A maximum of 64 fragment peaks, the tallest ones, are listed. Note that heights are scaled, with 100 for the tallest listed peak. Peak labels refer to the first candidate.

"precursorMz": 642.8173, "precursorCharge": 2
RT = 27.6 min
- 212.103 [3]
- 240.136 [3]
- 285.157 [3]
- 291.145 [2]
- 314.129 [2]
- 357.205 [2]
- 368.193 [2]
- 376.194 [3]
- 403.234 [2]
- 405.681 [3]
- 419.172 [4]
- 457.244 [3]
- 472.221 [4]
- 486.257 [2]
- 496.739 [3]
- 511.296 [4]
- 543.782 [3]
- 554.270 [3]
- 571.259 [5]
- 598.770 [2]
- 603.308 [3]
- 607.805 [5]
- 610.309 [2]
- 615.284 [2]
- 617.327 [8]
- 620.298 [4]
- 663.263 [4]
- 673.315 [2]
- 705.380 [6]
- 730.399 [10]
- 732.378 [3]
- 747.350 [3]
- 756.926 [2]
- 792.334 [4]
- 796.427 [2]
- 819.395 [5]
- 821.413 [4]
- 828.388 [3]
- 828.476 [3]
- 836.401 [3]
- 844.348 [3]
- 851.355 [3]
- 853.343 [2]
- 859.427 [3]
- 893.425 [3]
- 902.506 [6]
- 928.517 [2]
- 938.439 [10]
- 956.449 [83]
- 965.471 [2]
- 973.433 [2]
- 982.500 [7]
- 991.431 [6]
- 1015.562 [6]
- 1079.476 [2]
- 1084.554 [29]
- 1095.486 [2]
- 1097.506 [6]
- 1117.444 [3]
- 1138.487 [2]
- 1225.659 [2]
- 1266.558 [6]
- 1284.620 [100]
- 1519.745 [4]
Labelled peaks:
| m/z | ion |
|---|---|
| 457.244 | y(3) |
| 828.388 | b(7) |
| 938.439 | y(7)-H2O |
| 956.449 | y(7) |
| 973.433 | b(8)-H2O |
| 1084.554 | y(8) |
| 1284.620 | precursor |
Possible sequences:
1. AEKPESWYFK	0.90
Mods: none
Calculated mass: 1283.6186 Da
Mass error: +1.1 ppm
Intensity explained: 53%
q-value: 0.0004
Species: Flavobacterium johnsoniae
Measured neutral mass: 1283.620 Da
Stretches of unproven order: A1-E2, P4-W7, Y8-K10

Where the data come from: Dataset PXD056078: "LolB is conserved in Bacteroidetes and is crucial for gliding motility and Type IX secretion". The sample under study is from Flavobacterium johnsoniae. Proteolysis: trypsin. Note that the instrument was timsTOF Pro.